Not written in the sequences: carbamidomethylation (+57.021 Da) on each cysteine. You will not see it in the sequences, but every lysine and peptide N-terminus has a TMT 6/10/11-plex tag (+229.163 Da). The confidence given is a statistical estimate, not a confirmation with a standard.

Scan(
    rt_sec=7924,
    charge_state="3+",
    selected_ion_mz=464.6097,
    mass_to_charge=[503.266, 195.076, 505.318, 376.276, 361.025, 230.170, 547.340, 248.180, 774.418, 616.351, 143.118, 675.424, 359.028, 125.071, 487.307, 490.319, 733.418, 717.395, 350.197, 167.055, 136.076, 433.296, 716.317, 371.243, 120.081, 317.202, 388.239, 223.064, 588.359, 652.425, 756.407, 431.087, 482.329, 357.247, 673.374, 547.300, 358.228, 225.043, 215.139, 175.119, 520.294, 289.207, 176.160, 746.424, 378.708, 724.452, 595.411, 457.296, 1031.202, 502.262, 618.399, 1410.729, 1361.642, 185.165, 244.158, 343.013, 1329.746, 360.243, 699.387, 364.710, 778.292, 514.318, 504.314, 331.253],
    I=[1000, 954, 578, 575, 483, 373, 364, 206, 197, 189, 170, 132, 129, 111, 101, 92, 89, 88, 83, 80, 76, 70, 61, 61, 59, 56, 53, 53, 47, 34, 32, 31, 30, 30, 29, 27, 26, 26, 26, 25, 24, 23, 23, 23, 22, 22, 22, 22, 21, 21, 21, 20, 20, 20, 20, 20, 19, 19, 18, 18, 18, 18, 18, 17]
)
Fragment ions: 376.276 [y1], 505.318 [y2], 618.399 [y3], 675.424 [y4], 317.202 [b1], 388.239 [b2], 503.266 [b3], 616.351 [b4], 717.395 [b5], 774.418 [b6], 487.307 [y2-H2O], 244.158 [y2-H2O++], 699.387 [b5-H2O], 756.407 [b6-H2O], 289.207 [a1], 360.243 [a2], 588.359 [a4], 746.424 [a6], 215.139 [int. LT], 230.170 [tag ion]
Assignment: SADLTGLEK
Conf.: confident, 99%
Modified residues: only the fixed ones | Elemental formula: C55[13C]8H108N12[15N]2O20 | Calculated monoisotopic mass: 1390.8073 Da | Precursor mass error: -0.0 ppm | Explained intensity: 49% | Cleavages seen: 8 of 8 | Source protein: Laminin subunit beta-3 (LAMB3, Q13751) | Neutral mass: 1390.807 Da | Order not shown by the fragments: none

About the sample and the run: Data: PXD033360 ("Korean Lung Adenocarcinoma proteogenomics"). This one is from Homo sapiens. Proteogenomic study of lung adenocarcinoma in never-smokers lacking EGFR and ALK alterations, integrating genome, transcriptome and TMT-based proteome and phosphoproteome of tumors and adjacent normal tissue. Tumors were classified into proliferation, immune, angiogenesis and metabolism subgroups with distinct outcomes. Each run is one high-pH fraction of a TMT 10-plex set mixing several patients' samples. Cryo-pulverized tissue lysed in 8 M urea, reduced, alkylated, LysC/trypsin digested, TMT 10-plex labelled, high-pH reversed-phase fractionated (24 fractions), nanoLC C18 50 cm, 180 min gradient, Q Exactive DDA HCD. Experimental condition: material: lung tissue; clinical group: never-smoker lung adenocarcinoma without EGFR or ALK alteration; extract: tryptic peptides, high-pH reversed-phase fraction, global proteome; fraction: 13. Protein digestion was performed with trypsin. Spectra were acquired by HCD fragmentation; the instrument was Q Exactive.